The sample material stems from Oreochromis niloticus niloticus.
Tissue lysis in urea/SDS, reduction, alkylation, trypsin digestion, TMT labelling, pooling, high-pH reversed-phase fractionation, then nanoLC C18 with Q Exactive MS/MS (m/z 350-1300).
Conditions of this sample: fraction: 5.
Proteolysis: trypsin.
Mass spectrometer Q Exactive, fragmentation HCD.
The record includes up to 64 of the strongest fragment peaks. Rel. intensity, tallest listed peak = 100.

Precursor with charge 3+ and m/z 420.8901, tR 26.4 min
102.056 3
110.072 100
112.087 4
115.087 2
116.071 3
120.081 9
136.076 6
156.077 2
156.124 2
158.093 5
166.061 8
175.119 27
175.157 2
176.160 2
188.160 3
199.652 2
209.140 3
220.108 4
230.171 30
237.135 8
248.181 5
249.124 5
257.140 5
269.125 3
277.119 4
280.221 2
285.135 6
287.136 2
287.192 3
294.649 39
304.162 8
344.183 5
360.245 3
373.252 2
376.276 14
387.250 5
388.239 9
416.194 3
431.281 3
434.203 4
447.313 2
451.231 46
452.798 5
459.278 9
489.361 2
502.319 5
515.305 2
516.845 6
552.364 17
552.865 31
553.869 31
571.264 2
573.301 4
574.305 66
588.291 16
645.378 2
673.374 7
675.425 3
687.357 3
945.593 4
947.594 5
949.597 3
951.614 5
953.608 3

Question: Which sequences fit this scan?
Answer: (+229.16)-GTADVHFER
ID confidence: firm

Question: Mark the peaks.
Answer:
m/z 102.056: immonium E
m/z 110.072: immonium H
m/z 112.087: immonium R-17
m/z 120.081: immonium F
m/z 158.093: y1-17
m/z 175.119: y1
m/z 209.140: internal-VH-28
m/z 230.171: intact tag
m/z 237.135: internal-VH
m/z 249.124: internal-FE-28
m/z 257.140: internal-HF-28
m/z 277.119: internal-FE
m/z 285.135: internal-HF
m/z 287.136: y2-17
m/z 287.192: b1
m/z 294.649: y4^2
m/z 304.162: y2
m/z 344.183: y5^2
m/z 360.245: a2
m/z 388.239: b2
m/z 431.281: a3
m/z 434.203: y3-17
m/z 451.231: y3
m/z 459.278: b3
m/z 571.264: y4-17
m/z 574.305: b4
m/z 588.291: y4
m/z 645.378: a5
m/z 673.374: b5
m/z 687.357: y5

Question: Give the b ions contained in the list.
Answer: b1, b2, b3, b4 and b5.

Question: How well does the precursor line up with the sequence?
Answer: The error is +1.8 ppm relative to the theoretical m/z of 420.8893.